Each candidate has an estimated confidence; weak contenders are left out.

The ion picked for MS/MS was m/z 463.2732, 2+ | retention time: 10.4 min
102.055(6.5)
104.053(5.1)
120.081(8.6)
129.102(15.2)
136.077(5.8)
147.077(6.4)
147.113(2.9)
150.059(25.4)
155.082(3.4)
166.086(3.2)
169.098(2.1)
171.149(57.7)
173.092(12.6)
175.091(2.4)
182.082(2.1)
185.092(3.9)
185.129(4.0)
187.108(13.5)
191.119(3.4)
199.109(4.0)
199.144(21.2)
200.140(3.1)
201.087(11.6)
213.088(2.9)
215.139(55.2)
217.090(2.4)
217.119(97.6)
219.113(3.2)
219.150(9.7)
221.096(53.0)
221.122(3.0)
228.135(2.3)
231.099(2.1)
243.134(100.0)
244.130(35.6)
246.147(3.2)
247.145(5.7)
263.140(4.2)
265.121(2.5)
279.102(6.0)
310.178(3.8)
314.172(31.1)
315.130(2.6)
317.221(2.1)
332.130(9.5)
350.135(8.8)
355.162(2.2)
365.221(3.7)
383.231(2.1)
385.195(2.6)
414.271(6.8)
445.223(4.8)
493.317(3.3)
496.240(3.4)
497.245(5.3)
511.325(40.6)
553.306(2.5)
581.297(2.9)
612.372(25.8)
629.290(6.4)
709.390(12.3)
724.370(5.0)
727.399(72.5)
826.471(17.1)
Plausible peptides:
  VVDTPPGIK (99%)
Elemental formula: C42H72N10O13; Calculated mass: 924.5280 Da; Precursor error: +4.1 ppm; Bond coverage: 7 of 8; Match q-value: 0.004; Observed mass: 924.532 Da; Order taken from the database: G7-I8
Fragment assignments: 147.113: y1+; 317.221: y3+; 414.271: y4+; 511.325: y5+; 612.372: y6+; 727.399: y7+; 826.471: y8+; 199.144: b2+; 314.172: b3+; 129.102: y1-H2O+; 709.390: y7-H2O+; 171.149: a2+; 365.221: int(PPGI)

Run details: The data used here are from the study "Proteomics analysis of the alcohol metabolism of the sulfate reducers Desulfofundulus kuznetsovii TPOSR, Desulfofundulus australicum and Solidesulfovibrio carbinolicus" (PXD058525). Sample conditions: organism: Desulfofundulus kuznetsovii; strain: TPOSR; material: cells; genotype: wild type; treatment: electron donor: lactate (control); dose: 20 mM; time: mid-exponential phase; setting: 55 °C. The protein sample was treated with trypsin for digestion. The instrument in this experiment was Orbitrap Exploris 480; ions were fragmented by HCD.